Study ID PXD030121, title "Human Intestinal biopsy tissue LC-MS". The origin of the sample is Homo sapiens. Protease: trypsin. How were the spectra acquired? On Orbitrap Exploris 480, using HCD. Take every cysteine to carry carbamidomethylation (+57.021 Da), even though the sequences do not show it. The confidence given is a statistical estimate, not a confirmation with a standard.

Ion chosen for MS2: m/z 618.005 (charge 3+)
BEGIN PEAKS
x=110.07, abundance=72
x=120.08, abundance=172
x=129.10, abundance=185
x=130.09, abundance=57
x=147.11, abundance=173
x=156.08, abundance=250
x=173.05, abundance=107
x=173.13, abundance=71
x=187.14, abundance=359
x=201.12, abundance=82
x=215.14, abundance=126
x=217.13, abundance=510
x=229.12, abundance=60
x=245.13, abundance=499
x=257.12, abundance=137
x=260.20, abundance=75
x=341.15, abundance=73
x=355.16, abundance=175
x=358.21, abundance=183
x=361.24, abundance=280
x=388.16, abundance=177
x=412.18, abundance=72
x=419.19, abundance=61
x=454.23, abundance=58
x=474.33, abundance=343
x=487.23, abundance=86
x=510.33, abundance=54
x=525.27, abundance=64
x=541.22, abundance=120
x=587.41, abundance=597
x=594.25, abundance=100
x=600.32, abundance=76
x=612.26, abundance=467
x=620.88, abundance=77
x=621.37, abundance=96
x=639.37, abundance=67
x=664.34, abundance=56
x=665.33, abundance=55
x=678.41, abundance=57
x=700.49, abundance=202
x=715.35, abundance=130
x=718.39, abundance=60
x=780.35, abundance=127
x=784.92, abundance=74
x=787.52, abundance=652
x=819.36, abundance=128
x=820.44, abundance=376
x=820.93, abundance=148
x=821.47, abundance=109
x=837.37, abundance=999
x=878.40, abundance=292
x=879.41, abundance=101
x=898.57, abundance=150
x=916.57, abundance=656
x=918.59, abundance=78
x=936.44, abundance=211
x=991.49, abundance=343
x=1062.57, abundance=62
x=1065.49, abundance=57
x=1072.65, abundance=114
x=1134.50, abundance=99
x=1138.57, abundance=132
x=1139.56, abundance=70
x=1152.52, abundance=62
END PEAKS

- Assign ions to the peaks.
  {"837.37": "b10", "916.57": "y8", "787.52": "y7", "587.41": "y5", "612.26": "b7", "187.14": "int(LT-CO)", "474.33": "y4", "361.24": "y3", "936.44": "b11", "700.49": "y6", "129.10": "y1-H2O", "355.16": "int(PGQ(deam)A)", "147.11": "y1", "898.57": "y8-H2O", "819.36": "b10-H2O", "780.35": "b9", "215.14": "int(LT)", "541.22": "b6", "1072.65": "y10", "594.25": "b7-H2O", "1134.50": "b13-H2O", "201.12": "int(SI)", "620.88": "y12(2+)", "260.20": "y2", "341.15": "b4", "412.18": "b5", "173.13": "int(SI-CO)", "1152.52": "b13", "229.12": "int(VE)", "454.23": "int(PAGVE)", "130.09": "y1-NH3", "1065.49": "b12"}

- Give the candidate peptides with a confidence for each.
  GPGQ(deam)AEAPAGVESILLTIK [probable]

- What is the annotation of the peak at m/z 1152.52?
  Ion b13 is the peak at m/z 1152.52: the first 13 residues (GPGQAEAPAGVES), charge 1+.

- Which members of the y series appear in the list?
  y1, y2, y3, y4, y5, y6, y7, y8, y10 and y12.